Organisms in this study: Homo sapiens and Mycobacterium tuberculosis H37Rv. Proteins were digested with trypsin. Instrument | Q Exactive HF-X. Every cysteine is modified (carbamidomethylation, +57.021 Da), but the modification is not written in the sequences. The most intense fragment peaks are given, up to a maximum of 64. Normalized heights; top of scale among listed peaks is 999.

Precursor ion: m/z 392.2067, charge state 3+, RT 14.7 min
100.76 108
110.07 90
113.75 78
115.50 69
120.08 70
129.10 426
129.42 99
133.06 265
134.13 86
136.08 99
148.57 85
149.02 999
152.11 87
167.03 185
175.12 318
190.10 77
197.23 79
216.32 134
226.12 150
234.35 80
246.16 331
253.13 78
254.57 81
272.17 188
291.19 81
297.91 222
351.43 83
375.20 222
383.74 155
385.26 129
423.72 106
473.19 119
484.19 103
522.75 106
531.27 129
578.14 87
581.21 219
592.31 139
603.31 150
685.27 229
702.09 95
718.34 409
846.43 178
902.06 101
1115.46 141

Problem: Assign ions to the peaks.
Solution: 175.12 (y(1)+) | 246.16 (y(2)+) | 375.20 (y(3)+) | 603.31 (y(5)+) | 718.34 (y(6)+) | 846.43 (y(7)+) | 423.72 (y(7)++) | 531.27 (y(9)++) | 522.75 (y(9)-NH3++) | 473.19 (DDLE internal)

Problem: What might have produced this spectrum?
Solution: LTNKDDLEAR (near certain)

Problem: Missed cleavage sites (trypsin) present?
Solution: The missed-cleavage count is 1, with no cut after K4.

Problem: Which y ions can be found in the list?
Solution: y1, y2, y3, y5, y6, y7 and y9.